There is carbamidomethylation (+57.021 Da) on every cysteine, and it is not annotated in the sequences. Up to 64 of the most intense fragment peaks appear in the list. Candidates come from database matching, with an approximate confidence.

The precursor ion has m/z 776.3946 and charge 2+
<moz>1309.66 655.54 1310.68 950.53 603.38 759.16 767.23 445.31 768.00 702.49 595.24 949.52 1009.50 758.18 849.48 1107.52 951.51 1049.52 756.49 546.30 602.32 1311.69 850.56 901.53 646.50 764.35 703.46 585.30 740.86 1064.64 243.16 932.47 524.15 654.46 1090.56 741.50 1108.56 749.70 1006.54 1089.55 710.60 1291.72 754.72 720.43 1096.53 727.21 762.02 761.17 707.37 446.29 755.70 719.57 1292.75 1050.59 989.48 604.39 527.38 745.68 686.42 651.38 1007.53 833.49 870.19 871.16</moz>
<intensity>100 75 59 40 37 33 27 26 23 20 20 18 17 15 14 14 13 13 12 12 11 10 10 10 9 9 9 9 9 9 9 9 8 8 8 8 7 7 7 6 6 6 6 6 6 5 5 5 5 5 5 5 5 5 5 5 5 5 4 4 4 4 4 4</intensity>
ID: NQPYVTFVGTPGSGK, very strong, 99%
Elemental formula: C70H106N18O22 | Calculated mass: 1550.7729 Da | Backbone bonds with an ion: 9 of 14 | From protein: DZIP3-like HEPN domain-containing protein (A0A8W8NTU2) | Protein positions: 241-255 | Protein's organism: Magallana gigas | Neutral mass: 1550.775 Da | Order not fixed by the main ion series: P3-Y4, P11-K15
Fragment ions:
y_13 1309.66
y_13(2+) 655.54
y_13 isotope 1310.68
y_10 950.53
y_7 603.38
parent-H2O(2+) 767.23
y_5 445.31
y_8 702.49
b_8 949.52
y_9 849.48
b_10 1107.52
y_10 isotope 951.51
y_11 1049.52
y_6 546.30
b_5 602.32
y_9 isotope 850.56
y_13-H2O(2+) 646.50
b_5-NH3 585.30
b_2 243.16
b_8-NH3 or y_10-H2O 932.47
b_10-NH3 1090.56
b_10 isotope 1108.56
b_9 1006.54
b_10-H2O 1089.55
y_13-H2O 1291.72
y_5 isotope 446.29
y_14(2+) 719.57
y_11 isotope 1050.59
b_9-NH3 989.48
y_7 isotope 604.39
b_6-NH3 686.42
b_9 isotope 1007.53
b_7-NH3 833.49

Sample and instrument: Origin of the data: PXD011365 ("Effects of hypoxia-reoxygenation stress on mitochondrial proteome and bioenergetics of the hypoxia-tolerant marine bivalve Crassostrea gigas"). This one is from Magallana gigas. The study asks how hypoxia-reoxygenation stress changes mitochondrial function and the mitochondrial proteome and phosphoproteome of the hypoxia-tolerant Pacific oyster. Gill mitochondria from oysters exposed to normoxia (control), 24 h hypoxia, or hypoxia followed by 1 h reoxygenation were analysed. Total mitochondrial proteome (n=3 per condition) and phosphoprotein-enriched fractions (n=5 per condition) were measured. Sample conditions: material: gill mitochondria; extract: phosphoprotein-enriched mitochondrial proteins. The protease used was trypsin. MS/MS fragmentation: CID. Expect fragment mass errors of up to 0.5 m/z.